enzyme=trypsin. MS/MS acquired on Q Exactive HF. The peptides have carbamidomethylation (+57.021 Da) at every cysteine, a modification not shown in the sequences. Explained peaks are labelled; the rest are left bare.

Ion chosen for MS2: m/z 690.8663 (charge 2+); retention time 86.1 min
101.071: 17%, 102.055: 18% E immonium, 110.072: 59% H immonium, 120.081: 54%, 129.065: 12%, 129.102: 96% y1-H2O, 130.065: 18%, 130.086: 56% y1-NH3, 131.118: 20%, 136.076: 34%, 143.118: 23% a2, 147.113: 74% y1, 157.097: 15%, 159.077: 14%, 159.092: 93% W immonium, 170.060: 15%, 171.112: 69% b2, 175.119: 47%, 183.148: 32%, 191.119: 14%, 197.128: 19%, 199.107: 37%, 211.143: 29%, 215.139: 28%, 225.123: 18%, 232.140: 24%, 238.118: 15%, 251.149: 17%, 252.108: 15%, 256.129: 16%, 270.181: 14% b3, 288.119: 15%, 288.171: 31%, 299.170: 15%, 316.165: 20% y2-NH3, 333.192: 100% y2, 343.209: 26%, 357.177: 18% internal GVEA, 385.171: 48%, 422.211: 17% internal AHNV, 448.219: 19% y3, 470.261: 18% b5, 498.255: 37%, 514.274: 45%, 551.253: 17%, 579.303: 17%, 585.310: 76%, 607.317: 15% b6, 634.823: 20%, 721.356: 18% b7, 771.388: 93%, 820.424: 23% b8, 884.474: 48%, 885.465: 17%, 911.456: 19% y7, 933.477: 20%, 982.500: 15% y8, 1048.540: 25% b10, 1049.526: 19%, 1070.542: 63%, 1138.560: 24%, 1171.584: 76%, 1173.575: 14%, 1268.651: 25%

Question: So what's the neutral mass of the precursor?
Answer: The calculation (m/z − 1.00728) × 2 returns 1379.718 Da.

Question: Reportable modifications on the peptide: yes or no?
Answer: No, there is none to report.

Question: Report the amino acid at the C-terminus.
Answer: K = lysine.

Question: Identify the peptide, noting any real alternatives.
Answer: LGVEAHNVIDWK
Match probability: 0.99
Apparently also in the isolation window: IPTGELWAGNPAR [z=2] - 175.12 (y1), 211.14 (b2), 343.21 (y3), 498.26 (b5), 514.27 (y5), 585.31 (y6), 771.39 (y7), 884.47 (y8), 1070.54 (y10), 1171.58 (y11)